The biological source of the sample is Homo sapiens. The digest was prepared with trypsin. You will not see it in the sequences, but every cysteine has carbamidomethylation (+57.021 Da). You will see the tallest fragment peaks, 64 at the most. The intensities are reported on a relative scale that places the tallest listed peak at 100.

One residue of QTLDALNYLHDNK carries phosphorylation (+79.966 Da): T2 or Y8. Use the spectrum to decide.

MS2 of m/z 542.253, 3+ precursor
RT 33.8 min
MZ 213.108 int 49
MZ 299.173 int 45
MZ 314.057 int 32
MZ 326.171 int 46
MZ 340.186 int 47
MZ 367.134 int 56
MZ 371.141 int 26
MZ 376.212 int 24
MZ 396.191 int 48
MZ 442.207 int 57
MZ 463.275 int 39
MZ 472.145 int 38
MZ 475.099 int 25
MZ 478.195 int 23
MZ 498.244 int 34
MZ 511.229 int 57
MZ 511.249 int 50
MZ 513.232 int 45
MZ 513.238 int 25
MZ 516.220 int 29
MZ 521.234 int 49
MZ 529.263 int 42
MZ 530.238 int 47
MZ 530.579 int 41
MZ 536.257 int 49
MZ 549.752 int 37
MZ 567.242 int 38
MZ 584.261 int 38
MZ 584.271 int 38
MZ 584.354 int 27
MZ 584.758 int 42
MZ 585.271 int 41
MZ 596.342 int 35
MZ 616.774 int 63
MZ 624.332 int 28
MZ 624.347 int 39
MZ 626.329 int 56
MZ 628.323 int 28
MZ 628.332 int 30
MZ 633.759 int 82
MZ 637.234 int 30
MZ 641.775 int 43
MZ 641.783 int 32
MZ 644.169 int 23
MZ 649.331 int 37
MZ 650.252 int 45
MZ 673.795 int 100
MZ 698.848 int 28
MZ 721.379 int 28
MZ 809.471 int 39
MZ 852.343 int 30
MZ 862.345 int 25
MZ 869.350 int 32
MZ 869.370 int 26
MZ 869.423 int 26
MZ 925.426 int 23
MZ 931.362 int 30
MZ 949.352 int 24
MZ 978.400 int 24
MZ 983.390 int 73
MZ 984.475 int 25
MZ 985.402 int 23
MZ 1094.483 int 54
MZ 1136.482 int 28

Y8, not T2, is consistent with b5 at 529.263, y10^2+ at 641.775 and y7 at 983.390. With the modification at Y8, the peptide reads QTLDALNY[+79.9663]LHDNK.

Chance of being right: 99%
Fragment ions: ALN internal (299.173), b3-NH3 (326.171), HDN internal (367.134), b5-H2O (511.249), y4 (513.238), b5 (529.263), y9^2+ (584.261), y9^2+ isotope (584.758), b10-NH3^2+ (616.774), b6-H2O (624.332), y5 (626.329), y10^2+ (641.775), b11-H2O^2+ (673.795), y6 (869.350), y7 (983.390), b9-H2O (1094.483)